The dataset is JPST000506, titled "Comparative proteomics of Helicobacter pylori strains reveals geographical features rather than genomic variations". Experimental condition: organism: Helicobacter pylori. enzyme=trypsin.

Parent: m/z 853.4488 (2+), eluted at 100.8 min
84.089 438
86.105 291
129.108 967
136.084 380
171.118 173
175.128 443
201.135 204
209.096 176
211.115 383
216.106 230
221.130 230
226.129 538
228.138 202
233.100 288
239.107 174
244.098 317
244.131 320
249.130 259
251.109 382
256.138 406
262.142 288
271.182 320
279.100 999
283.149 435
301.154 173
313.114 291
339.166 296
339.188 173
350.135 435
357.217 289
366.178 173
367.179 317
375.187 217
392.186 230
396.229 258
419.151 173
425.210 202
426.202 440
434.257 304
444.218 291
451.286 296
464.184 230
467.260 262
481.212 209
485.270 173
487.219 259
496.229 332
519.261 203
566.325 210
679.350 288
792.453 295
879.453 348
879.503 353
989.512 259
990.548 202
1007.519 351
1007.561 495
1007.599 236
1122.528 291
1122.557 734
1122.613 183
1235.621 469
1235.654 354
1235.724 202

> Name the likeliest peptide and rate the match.
VAGDKLDQSIVEYIR
Confidence in the match: 99%

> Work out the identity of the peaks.
mz,ion
171.118,b(2)
228.138,b(3)
271.182,y(2)-NH3
434.257,y(3)-NH3
451.286,y(3)
566.325,b(6)-H2O
792.453,y(6)
879.503,y(7)
989.512,y(8)-H2O
990.548,y(8)-NH3
1007.561,y(8)
1122.557,y(9)
1235.654,y(10)

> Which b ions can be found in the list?
b2 and b3.

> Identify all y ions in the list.
y3, y6, y7, y8, y9 and y10.

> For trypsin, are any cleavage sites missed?
missed=1; after K5.